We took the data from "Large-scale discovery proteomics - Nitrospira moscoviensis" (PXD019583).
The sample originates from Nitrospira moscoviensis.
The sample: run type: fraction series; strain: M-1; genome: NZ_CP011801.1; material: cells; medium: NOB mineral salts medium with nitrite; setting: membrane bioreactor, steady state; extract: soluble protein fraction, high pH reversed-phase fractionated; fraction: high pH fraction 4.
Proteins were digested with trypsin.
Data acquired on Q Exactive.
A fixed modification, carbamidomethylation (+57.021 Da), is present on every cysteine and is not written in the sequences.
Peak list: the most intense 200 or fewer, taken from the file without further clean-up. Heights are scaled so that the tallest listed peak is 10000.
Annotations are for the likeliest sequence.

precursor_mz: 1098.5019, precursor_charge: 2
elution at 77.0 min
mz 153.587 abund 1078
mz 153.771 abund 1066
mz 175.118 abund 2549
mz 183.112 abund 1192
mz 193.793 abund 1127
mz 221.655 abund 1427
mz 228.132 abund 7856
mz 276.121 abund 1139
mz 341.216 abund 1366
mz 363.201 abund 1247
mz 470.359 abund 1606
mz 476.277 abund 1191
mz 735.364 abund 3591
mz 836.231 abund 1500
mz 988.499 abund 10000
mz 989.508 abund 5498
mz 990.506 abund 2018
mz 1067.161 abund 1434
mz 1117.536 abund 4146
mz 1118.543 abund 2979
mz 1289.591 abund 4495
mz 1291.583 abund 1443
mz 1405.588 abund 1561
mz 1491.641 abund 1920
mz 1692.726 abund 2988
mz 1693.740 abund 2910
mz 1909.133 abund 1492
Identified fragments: 175.118 is y1; 228.132 is b3; 341.216 is b4; 735.364 is y6; 988.499 is y9; 989.508 is y9+i; 990.506 is y9+2i; 1117.536 is y10; 1118.543 is y10+i; 1289.591 is y12; 1491.641 is y14; 1692.726 is y16; 1693.740 is y16+i
Peptide: AGVIYSNSDGDEPGVAMNMLR - 90%
PTMs: none
Theoretical neutral mass: 2194.9987 Da
Mass error: -4.3 ppm
Backbone bonds with an ion: 9 of 20
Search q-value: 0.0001
From protein: Oxidoreductase domain protein (NITMOv2_3407, A0A0K2GG17)
Position in protein: 150-170
Precursor neutral mass: 2194.989 Da
Order not shown by the fragments: A1-V3, S6-N7, S8-D9, G10-D11, P13-V15, A16-L20